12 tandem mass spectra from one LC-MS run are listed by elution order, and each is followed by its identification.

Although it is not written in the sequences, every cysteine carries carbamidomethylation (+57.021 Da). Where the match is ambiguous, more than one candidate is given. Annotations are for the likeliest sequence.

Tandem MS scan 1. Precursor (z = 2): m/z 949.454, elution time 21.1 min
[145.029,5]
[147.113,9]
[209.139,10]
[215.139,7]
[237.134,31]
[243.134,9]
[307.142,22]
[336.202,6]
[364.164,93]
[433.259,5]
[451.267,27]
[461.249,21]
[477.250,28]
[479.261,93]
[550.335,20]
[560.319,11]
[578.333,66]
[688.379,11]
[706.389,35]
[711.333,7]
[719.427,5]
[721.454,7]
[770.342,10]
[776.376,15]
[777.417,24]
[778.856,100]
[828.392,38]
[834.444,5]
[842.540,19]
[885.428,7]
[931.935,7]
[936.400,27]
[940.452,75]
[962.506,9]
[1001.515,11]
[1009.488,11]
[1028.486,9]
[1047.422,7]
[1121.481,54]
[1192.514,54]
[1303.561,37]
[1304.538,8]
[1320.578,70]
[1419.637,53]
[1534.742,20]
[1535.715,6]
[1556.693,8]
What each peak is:
147.113: y1
209.139: int. VH-CO
215.139: a2
237.134: int. VH
243.134: b2
307.142: y2
336.202: int. VHV
364.164: y3
451.267: a4
461.249: b4-H2O
477.250: y4
479.261: b4
550.335: a5
560.319: b5-H2O
578.333: b5
688.379: b6-H2O
706.389: b6
711.333: b13²⁺
770.342: y14-NH3²⁺
776.376: y7
777.417: b7
778.856: y14²⁺
828.392: y15²⁺
834.444: b8
936.400: y8
940.452: p-H2O²⁺
962.506: b9
1047.422: y9-NH3
1121.481: y10
1192.514: y11
1303.561: y12-NH3
1320.578: y12
1419.637: y13
1534.742: b14
1556.693: y14
Proposed peptide: EIVHVQAGQCGNQIGCK - near certain
Monoisotopic mass: 1896.8935 Da
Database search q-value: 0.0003
Organism: Psylliodes chrysocephalus
Order taken from the database: E1-I2, G11-Q13

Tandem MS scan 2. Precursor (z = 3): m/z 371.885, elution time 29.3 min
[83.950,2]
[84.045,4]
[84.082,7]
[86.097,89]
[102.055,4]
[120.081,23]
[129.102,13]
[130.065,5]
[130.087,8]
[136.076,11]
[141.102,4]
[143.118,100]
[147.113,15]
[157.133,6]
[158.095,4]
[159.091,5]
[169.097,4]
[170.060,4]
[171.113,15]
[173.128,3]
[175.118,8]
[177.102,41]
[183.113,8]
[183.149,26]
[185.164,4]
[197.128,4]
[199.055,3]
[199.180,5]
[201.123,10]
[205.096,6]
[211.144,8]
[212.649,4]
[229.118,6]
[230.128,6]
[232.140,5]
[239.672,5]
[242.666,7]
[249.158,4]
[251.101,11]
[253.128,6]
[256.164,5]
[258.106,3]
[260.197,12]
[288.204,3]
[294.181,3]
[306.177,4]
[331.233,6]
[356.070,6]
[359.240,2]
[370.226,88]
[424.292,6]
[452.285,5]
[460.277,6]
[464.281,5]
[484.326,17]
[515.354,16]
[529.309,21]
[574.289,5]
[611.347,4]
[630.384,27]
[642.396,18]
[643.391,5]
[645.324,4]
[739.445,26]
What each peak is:
84.045: imm(E-H2O)
84.082: imm(K-NH3)
86.097: imm(L/I)
102.055: imm(E)
120.081: imm(F)
129.102: y1-H2O
130.087: y1-NH3
143.118: a2
147.113: y1
171.113: b2
177.102: int. GF-CO
183.149: int. PI-CO
205.096: int. GF
211.144: int. PI
370.226: y6²⁺
529.309: y4
642.396: y5
739.445: y6
Proposed peptide: GIGFPIERPK - near certain
Monoisotopic mass: 1112.6342 Da
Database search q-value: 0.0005
Order taken from the database: G1-I2, G3-F4, E7-P9

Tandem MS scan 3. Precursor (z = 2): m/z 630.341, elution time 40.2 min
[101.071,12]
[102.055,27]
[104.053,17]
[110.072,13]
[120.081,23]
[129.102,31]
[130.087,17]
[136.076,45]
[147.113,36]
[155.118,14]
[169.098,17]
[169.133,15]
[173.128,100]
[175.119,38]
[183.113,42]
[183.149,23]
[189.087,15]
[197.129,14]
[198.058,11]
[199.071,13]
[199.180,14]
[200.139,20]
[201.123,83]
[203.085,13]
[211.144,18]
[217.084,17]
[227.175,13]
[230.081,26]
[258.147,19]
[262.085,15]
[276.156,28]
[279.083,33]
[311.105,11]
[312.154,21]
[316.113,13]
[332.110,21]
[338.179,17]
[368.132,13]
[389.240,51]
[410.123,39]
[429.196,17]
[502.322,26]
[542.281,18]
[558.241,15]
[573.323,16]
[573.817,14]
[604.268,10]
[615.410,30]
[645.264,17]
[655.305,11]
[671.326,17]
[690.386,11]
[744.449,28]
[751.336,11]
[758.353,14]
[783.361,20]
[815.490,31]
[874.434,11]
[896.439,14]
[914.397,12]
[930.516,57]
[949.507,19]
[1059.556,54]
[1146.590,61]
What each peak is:
102.055: imm(E)
129.102: y1-H2O
130.087: y1-NH3
147.113: y1
173.128: a2
183.113: b2-H2O
189.087: int. SE-CO
199.071: int. SE-H2O
199.180: int. LI-CO
201.123: b2
217.084: int. SE
227.175: int. LI
258.147: y2-H2O
276.156: y2
312.154: b3-H2O
316.113: int. EDA
332.110: int. SED
389.240: y3
429.196: int. DAEL
502.322: y4
615.410: y5
645.264: b6
744.449: y6
758.353: b7
815.490: y7
930.516: y8
1059.556: y9
1146.590: y10
Proposed peptide: LSEDAELIIEK - near certain
Monoisotopic mass: 1258.6656 Da
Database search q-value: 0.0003
Organism: Psylliodes chrysocephalus
Order taken from the database: none

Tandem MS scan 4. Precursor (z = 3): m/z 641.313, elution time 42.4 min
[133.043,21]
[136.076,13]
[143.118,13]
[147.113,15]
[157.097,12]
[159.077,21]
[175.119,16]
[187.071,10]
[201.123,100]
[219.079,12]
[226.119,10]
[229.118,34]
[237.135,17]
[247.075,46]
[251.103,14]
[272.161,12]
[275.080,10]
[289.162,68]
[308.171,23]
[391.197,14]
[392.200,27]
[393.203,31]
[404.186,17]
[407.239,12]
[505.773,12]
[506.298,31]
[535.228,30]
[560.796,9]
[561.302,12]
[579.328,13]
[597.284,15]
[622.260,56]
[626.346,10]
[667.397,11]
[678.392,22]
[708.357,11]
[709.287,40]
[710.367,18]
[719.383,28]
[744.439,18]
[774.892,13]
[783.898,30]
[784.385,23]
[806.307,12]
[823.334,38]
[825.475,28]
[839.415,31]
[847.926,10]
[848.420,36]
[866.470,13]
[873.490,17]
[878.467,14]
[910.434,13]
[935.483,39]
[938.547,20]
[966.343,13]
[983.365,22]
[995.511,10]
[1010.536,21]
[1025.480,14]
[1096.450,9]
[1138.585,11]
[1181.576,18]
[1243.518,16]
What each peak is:
133.043: imm(C(cam))
159.077: b2
175.119: y1
272.161: b3
289.162: y2
308.171: int. AVH
404.186: y3
407.239: int. AVHV
535.228: y4
579.328: b6
622.260: y5
678.392: b7
709.287: y6
806.307: y7-NH3
823.334: y7
910.434: y16²⁺
938.547: b9
966.343: y8-NH3
983.365: y8
1096.450: y9
1243.518: y10
Proposed peptide: TGIAVHVFLCNSSMDNR picked at isotope +1 - very likely
Monoisotopic mass: 1919.8982 Da
Order taken from the database: A4-H6

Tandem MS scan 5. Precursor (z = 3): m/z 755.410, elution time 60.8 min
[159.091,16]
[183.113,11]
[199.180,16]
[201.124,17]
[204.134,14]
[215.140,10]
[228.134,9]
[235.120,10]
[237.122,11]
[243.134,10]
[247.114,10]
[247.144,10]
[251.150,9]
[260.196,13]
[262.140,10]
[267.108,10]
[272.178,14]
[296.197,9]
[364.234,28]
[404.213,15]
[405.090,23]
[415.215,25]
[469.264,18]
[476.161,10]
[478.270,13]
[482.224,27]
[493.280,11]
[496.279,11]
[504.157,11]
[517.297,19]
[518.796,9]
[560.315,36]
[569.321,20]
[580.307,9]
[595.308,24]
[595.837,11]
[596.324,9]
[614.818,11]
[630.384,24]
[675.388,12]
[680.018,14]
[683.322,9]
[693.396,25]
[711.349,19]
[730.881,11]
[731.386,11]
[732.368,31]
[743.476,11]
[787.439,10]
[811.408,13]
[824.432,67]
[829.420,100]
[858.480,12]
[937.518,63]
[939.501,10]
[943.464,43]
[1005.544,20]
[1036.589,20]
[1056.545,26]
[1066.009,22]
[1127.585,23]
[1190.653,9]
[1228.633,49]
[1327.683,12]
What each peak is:
183.113: int. SL-H2O
199.180: a2
201.124: int. SL
228.134: int. LN
235.120: int. PH
247.144: b4²⁺
251.150: int. LH
262.140: y2
267.108: int. HE
364.234: b3
415.215: y7²⁺
469.264: b8²⁺
482.224: y4
493.280: b4
518.796: b9²⁺
560.315: b10-H2O²⁺
569.321: b10²⁺
580.307: b5
595.308: y5
595.837: b11-H2O²⁺
614.818: y11²⁺
675.388: b6-H2O
680.018: y18³⁺
693.396: b6
732.368: y6
811.408: y7-H2O
824.432: b7
829.420: y7
937.518: b8
943.464: y8
1036.589: b9
1056.545: y9
1127.585: y10
1190.653: b11-H2O
1228.633: y11
Proposed peptide: LLHESLMLVTALNPHIGYDK - near certain
Monoisotopic mass: 2263.2035 Da
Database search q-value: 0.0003
Organism: Psylliodes chrysocephalus
Order taken from the database: G17-Y18, D19-K20

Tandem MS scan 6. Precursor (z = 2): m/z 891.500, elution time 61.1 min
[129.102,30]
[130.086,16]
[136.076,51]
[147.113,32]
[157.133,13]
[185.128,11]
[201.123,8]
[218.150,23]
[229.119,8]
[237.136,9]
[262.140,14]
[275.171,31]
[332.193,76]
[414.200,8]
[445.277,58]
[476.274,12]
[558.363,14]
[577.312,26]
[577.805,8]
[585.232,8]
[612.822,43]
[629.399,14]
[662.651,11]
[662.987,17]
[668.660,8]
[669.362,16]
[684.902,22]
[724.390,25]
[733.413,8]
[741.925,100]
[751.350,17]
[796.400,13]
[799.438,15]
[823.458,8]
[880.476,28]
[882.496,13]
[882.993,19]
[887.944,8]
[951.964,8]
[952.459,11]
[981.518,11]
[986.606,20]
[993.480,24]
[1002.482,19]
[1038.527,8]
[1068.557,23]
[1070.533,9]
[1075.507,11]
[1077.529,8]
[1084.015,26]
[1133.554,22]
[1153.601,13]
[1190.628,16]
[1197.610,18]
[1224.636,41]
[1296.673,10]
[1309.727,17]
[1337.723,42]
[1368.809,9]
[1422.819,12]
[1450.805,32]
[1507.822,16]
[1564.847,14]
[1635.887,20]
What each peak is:
129.102: y1-H2O
130.086: y1-NH3
147.113: y1
157.133: a2
185.128: b2
201.123: y2-NH3
218.150: y2
229.119: int. LD
275.171: y3
332.193: y4
414.200: b4
445.277: y5
558.363: y6
612.822: b11²⁺
629.399: y7
669.362: b12²⁺
684.902: y13²⁺
733.413: y14-NH3²⁺
741.925: y14²⁺
796.400: b7
799.438: y15²⁺
882.496: p-H2O²⁺
882.993: p-NH3²⁺
986.606: y10
1153.601: b10
1224.636: b11
1309.727: a12
1337.723: b12
1368.809: y13
1422.819: a13
1450.805: b13
1507.822: b14
1564.847: b15
1635.887: b16
Proposed peptide: ALDNPERPFLAILGGAK - near certain
Monoisotopic mass: 1780.9836 Da
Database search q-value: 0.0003
Organism: Psylliodes chrysocephalus
Order taken from the database: A1-L2, P5-R7, P8-L10

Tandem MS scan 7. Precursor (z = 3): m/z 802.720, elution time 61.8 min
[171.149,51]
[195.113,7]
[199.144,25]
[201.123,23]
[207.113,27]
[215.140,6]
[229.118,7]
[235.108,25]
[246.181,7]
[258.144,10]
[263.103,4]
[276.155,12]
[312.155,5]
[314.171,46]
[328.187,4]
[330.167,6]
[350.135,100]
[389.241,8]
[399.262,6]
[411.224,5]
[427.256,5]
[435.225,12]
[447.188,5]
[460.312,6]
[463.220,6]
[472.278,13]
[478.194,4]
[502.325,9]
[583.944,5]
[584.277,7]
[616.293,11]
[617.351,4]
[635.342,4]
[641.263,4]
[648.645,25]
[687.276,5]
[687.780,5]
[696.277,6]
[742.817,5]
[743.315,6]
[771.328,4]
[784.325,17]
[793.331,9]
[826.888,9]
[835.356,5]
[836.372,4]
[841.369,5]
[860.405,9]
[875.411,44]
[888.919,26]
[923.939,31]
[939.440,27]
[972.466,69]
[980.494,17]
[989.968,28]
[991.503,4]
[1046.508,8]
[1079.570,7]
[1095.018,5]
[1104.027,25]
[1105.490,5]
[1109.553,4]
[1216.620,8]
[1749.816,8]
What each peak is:
207.113: a2
235.108: b2
246.181: y2
312.155: int. DTI-H2O
330.167: int. DTI
350.135: b3
435.225: a4
460.312: y4
463.220: b4
641.263: int. PPMEAD
826.888: y14²⁺
875.411: y15²⁺
923.939: y16²⁺
972.466: y17²⁺
1109.553: y9
1749.816: y15
Proposed peptide: SFDIPPPPMEADHAYYDTIVK - very likely
Monoisotopic mass: 2405.1249 Da
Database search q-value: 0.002
Organism: Psylliodes chrysocephalus
Order taken from the database: S1-F2, P8-D12, H13-D17, T18-I19, V20-K21

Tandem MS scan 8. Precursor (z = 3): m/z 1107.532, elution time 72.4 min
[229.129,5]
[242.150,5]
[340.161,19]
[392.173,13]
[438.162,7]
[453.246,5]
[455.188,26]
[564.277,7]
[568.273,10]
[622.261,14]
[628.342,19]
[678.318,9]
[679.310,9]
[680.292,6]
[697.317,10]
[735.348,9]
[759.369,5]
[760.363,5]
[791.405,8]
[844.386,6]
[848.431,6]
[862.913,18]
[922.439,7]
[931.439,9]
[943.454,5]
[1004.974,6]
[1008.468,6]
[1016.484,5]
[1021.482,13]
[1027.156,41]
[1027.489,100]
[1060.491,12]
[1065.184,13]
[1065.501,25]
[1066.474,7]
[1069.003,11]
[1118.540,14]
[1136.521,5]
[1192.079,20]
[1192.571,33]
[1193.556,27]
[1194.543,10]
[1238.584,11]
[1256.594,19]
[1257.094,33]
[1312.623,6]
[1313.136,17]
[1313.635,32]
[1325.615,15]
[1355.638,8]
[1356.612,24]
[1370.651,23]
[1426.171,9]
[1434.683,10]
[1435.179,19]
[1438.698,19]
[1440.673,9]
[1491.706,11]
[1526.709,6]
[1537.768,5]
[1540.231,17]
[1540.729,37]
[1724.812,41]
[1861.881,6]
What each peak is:
242.150: b3
340.161: int. PNQ
392.173: y3
453.246: b5
455.188: int. PNQD
564.277: b6-NH3
568.273: int. PNQDL
622.261: y5
678.318: b7-H2O
679.310: b7-NH3
697.317: int. PNQDLE
735.348: y6
791.405: b8-H2O
848.431: y7
862.913: y16²⁺
922.439: y17-H2O²⁺
931.439: y17²⁺
1004.974: y18²⁺
1008.468: y8
1027.156: y27³⁺
1027.489: y27³⁺ isotope
1060.491: y19-NH3²⁺
1069.003: y19²⁺
1118.540: y20²⁺
1136.521: y10
1192.079: y21²⁺
1192.571: y21²⁺ isotope
1193.556: y11
1256.594: y22²⁺
1257.094: y22²⁺ isotope
1313.136: y23²⁺
1313.635: y23²⁺ isotope
1356.612: y12
1370.651: y24²⁺
1426.171: y25-NH3²⁺
1434.683: y25²⁺
1435.179: y25²⁺ isotope
1491.706: y26²⁺
1526.709: y14
1540.231: y27²⁺
1540.729: y27²⁺ isotope
1724.812: y16
1861.881: y17
Proposed peptide: AGLPNQDLEFVQFHPTGIYGAGCLITEGCR - near certain
Monoisotopic mass: 3319.5754 Da
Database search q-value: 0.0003
Organism: Psylliodes chrysocephalus
Order taken from the database: A1-L3, P15-T16, G17-I18, A21-G22, T26-E27, G28-R30

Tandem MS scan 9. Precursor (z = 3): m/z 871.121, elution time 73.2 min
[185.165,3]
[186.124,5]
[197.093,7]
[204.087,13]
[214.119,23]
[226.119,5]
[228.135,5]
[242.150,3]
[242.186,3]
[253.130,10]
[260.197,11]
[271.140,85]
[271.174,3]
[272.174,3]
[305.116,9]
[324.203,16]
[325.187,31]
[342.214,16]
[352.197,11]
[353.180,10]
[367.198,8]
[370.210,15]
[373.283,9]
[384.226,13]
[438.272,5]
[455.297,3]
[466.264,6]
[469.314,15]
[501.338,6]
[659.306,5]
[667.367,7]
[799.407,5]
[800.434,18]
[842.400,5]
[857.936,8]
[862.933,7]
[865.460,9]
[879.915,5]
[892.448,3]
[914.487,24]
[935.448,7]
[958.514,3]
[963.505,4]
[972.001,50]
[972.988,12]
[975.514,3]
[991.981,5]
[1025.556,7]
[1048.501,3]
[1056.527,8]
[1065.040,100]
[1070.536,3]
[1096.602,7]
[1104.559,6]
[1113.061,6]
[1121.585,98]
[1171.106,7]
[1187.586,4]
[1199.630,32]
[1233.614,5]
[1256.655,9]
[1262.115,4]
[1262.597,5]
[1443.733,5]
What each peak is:
186.124: a2
197.093: b2-NH3
214.119: b2
242.150: int. LQ
242.186: y2-H2O
253.130: b3-H2O
260.197: y2
271.140: b3
342.214: a4
352.197: b4-H2O
353.180: b4-NH3
370.210: b4
373.283: y3
384.226: int. NGVL
466.264: b5-NH3
501.338: y4
800.434: y13²⁺
857.936: y14²⁺
865.460: p-NH3³⁺
914.487: y15²⁺
958.514: y8-NH3
972.001: y16²⁺
975.514: y8
1056.527: y17-NH3²⁺
1065.040: y17²⁺
1104.559: y9
1113.061: y18-NH3²⁺
1121.585: y18²⁺
1171.106: y19²⁺
1199.630: y20²⁺
1233.614: y10
1256.655: y21²⁺
1443.733: y12
Proposed peptide: VNGVLWDLDRPLEENCSLQLLK - near certain
Monoisotopic mass: 2610.3476 Da
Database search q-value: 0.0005
Organism: Psylliodes chrysocephalus
Order taken from the database: P11-L12, N15-L18, L21-K22

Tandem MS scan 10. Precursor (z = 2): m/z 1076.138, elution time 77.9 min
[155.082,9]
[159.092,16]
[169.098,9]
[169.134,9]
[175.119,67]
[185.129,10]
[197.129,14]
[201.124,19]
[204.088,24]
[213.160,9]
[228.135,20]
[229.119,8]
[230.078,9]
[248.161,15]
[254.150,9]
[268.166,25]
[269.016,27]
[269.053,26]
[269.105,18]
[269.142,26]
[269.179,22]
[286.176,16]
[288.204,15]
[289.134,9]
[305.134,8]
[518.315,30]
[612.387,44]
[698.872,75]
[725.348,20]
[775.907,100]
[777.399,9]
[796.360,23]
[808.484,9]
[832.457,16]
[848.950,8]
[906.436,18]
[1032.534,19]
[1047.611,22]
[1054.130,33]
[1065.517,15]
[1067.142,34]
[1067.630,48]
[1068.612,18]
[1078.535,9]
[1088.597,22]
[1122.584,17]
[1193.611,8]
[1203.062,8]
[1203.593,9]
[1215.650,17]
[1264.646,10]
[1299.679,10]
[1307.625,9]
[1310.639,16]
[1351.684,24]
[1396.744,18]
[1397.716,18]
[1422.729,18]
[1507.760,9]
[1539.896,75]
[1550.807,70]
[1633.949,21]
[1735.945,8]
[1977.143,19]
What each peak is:
175.119: y1
197.129: b2-H2O
268.166: b3-H2O
286.176: b3
289.134: y2-NH3
518.315: y4
612.387: b6
808.484: b15-H2O²⁺
1067.142: p-H2O²⁺
1067.630: p-NH3²⁺
1088.597: y9
1539.896: y13
1633.949: b15
1977.143: b18
Proposed peptide: LTALGRPQLLLQLSEVIMR - very likely
Monoisotopic mass: 2150.2609 Da
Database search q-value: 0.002
Organism: Psylliodes chrysocephalus
Order taken from the database: L1-A3, L4-R6, P7-L10, L11-E15, V16-M18

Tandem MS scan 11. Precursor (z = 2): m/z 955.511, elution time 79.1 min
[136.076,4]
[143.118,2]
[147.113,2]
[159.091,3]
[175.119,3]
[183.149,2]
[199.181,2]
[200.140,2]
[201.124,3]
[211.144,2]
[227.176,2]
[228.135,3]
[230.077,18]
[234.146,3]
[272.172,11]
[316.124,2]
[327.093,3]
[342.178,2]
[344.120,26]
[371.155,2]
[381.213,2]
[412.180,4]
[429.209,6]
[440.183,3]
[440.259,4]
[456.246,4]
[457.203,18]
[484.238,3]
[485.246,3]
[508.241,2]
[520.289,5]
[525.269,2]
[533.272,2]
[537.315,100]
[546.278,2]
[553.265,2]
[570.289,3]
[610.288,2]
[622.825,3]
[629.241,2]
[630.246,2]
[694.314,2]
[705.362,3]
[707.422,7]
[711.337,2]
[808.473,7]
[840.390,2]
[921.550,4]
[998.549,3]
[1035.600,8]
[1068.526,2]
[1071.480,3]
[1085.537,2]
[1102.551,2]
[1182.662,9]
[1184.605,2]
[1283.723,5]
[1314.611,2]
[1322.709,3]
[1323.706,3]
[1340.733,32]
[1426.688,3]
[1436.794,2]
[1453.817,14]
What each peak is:
175.119: y1
183.149: int. IP-CO
199.181: int. LL-CO
200.140: int. NL-CO
211.144: int. IP
227.176: int. LL
228.135: int. NL
230.077: b2
272.172: y2
316.124: a3
327.093: b3-NH3
342.178: int. NNL
344.120: b3
429.209: a4
440.183: b4-NH3
440.259: y4
457.203: b4
520.289: y5-NH3
537.315: y5
553.265: b5-NH3
570.289: b5
610.288: b6-NH3
707.422: y7
711.337: b7-NH3
808.473: y8
921.550: y9
1035.600: y10
1085.537: b10-NH3
1102.551: b10
1182.662: y11
1283.723: y12
1322.709: y13-H2O
1323.706: y13-NH3
1340.733: y13
1436.794: y14-NH3
1453.817: y14
Proposed peptide: DNNLLGTFNLTGIPPAPR - near certain
Monoisotopic mass: 1909.0058 Da
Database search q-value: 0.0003
Organism: Psylliodes chrysocephalus
Order taken from the database: D1-N2, G12-I13, P15-A16

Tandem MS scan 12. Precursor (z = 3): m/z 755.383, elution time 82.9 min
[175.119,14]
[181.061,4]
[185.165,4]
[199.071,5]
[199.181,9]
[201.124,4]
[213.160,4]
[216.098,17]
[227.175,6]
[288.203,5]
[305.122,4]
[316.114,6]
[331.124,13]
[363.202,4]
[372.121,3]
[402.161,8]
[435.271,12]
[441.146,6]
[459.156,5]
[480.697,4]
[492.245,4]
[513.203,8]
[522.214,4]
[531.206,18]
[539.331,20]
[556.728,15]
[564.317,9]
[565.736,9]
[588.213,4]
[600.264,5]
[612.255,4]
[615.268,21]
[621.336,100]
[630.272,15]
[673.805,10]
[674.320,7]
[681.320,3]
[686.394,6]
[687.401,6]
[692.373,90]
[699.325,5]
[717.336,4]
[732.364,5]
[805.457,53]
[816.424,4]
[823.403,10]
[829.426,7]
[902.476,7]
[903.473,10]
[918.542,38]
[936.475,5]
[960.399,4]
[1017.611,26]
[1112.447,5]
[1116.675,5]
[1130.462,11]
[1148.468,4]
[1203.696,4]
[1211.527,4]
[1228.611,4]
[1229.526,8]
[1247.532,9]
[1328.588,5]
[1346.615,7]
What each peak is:
175.119: y1
185.165: int. VL-CO
199.071: b2-NH3
199.181: int. LL-CO
213.160: int. VL
216.098: b2
227.175: int. LL
288.203: y2
316.114: int. DAE
331.124: b3
402.161: b4
435.271: y3
531.206: b5
564.317: y4
612.255: b6-H2O
621.336: y5
630.272: b6
692.373: y6
805.457: y7
918.542: y8
960.399: b10
1017.611: y9
1116.675: y10
1130.462: b12-H2O
1148.468: b12
1203.696: y11
1229.526: b13-H2O
1247.532: b13
1328.588: b14-H2O
1346.615: b14
Proposed peptide: SQDAEVGDGTTSVVLLAGEFLR - near certain
Monoisotopic mass: 2263.1332 Da
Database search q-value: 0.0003
Organism: Psylliodes chrysocephalus
Order taken from the database: S1-Q2, G7-T10

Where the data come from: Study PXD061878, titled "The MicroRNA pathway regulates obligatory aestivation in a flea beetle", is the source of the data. The sample was sourced from Psylliodes chrysocephalus. Sample conditions: material: whole body, adult females (pool of 4). Proteins were subjected to digestion with trypsin. MS2 spectra: HCD, acquired on Q Exactive.